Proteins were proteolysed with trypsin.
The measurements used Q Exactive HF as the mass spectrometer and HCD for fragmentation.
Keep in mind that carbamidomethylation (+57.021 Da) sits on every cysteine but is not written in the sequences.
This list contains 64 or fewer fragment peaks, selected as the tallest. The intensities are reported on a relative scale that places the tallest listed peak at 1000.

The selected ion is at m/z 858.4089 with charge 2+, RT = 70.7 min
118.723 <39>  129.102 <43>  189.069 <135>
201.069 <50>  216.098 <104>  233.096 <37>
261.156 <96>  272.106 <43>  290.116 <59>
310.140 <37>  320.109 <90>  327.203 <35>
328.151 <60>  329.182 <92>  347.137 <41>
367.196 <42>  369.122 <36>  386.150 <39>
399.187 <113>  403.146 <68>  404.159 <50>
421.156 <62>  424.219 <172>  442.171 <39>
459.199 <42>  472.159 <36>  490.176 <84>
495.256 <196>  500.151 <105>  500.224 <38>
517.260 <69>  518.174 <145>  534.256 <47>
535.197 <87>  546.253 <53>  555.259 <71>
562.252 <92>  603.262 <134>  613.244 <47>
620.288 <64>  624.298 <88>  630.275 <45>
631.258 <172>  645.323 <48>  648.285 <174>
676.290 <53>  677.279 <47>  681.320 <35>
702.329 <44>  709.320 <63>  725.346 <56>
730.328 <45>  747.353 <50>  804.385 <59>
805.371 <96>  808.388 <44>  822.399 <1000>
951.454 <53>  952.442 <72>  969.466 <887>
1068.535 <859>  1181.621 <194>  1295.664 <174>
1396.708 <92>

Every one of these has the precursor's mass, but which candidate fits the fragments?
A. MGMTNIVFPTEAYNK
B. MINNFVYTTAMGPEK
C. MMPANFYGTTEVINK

A, which is MGMTNIVFPTEAYNK. Matching the b and y ions to the spectrum gives 17 for A, 1 for B and 1 for C.

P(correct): 99%
Peaks accounted for: y1-H2O+ 129.102, b2+ 189.069, TN internal 216.098, MT internal 233.096, y2+ 261.156, GMT-H2O internal 272.106, GMT internal 290.116, PTE-H2O internal 310.140, b3+ 320.109, NIV internal 327.203, PTE internal 328.151, TNI internal 329.182, MTN internal 347.137, PTEA internal 399.187, b4-H2O+ 403.146, GMTN internal 404.159, b4+ 421.156, y3+ 424.219, y4+ 495.256, b5-NH3+ 518.174, b5+ 535.197, PTEAY internal 562.252, a6+ 620.288, y5+ 624.298, b6-H2O+ 630.275, b6-NH3+ 631.258, b6+ 648.285, PTEAYN internal 676.290, y6+ 725.346, b7-NH3+ 730.328, b7+ 747.353, y7-H2O+ 804.385, y7-NH3+ 805.371, y7+ 822.399, y8-H2O+ 951.454, y8-NH3+ 952.442, y8+ 969.466, y9+ 1068.535, y10+ 1181.621, y11+ 1295.664, y12+ 1396.708